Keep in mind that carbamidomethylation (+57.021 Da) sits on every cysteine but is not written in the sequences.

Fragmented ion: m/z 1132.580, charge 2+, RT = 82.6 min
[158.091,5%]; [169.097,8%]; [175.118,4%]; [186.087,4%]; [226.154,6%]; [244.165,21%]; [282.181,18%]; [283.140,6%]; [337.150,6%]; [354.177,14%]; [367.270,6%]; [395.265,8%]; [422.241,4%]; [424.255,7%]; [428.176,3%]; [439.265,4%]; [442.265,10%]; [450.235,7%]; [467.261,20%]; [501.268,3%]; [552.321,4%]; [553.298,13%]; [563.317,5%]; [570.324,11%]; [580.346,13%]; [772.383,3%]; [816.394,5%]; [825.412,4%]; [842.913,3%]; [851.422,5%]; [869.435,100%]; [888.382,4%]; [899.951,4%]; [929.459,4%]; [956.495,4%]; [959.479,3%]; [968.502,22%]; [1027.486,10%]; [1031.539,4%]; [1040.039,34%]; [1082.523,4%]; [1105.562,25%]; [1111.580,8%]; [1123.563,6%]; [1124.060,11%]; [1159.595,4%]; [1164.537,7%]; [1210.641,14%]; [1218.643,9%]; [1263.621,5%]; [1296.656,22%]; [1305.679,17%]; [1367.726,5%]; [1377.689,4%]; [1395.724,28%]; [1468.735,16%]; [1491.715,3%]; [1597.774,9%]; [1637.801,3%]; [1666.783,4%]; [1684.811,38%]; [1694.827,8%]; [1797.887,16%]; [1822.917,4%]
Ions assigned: y2 (244.165) | y4 (442.265) | y5 (570.324) | y7 (772.383) | y8 (869.435) | y9 (968.502) | y10 (1105.562) | y11 (1218.643) | y12 (1305.679) | y13 (1468.735) | y14 (1597.774) | y15 (1684.811) | y15^2+ (842.913) | y16 (1797.887) | y19^2+ (1040.039) | b2 (186.087) | b3 (283.140) | b4 (354.177) | b5 (467.261) | b6 (580.346) | b9 (959.479) | b11 (1159.595) | b12 (1296.656) | b13 (1395.724) | b16 (1694.827) | y2-H2O (226.154) | y4-H2O (424.255) | y5-NH3 (553.298) | y8-H2O (851.422) | b4-NH3 (337.150) | b5-NH3 (450.235) | b6-NH3 (563.317) | a2 (158.091) | a5 (439.265) | a13 (1367.726) | prec-H2O^2+ (1123.563) | prec-NH3^2+ (1124.060) | int. AP (169.097) | int. PAL (282.181) | int. PALI (395.265) | int. PSDQ (428.176)
Proposed peptides:
- NAPALISEYSLHVPSDQPTPK 0.99
Formula: C101H158N26O33
Calculated mass: 2263.1485 Da
Intensity explained: 83%
Bond coverage: 16 of 20
Source protein: Inositol 1,4,5-trisphosphate receptor-interacting protein (ITPRIP, Q8IWB1)
Protein positions: 526-546
Organism: Homo sapiens
Observed mass: 2263.145 Da
Stretches of unproven order: N1-A2, S15-D16, P18-T19, P20-K21

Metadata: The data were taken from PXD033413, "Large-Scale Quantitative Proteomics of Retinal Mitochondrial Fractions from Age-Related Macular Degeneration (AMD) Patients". The biological source of the sample is Homo sapiens. Conditions of this sample: material: retinal pigment epithelium, organelle-enriched fraction; clinical group: early AMD (Minnesota Grading System stage 2). Protein digestion was performed with trypsin. The spectra were recorded on Orbitrap Fusion Lumos.